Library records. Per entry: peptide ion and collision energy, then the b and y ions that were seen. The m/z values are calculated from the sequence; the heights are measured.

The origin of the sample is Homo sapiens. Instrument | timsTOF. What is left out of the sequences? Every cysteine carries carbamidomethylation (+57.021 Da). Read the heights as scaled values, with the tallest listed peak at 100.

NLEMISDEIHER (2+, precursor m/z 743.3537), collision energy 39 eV
[441.220,100] (y3)
[488.217,46] (b4)
[683.347,33] (y5)
[688.333,40] (b6)
[885.406,40] (y7)
[932.403,45] (b8)
[998.490,52] (y8)
[1129.531,38] (y9)
[1258.573,37] (y10)

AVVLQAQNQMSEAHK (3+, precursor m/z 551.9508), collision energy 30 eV
[284.172,35] (y2)
[536.746,7] (y9++)
[571.283,44] (y5)
[572.264,40] (y10++)
[582.361,82] (b6)
[636.294,100] (y11++)
[692.836,36] (y12++)
[702.324,31] (y6)
[742.370,53] (y13++)
[830.383,23] (y7)
[944.425,36] (y8)
[952.521,11] (b9)
[1072.484,47] (y9)
[1143.521,43] (y10)
[1271.580,48] (y11)

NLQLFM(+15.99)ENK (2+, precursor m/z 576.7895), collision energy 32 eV
[356.193,90] (b3)
[390.198,100] (y3)
[537.234,56] (y4)
[684.302,63] (y5)
[797.386,60] (y6)
[925.445,51] (y7)
[1038.529,8] (y8)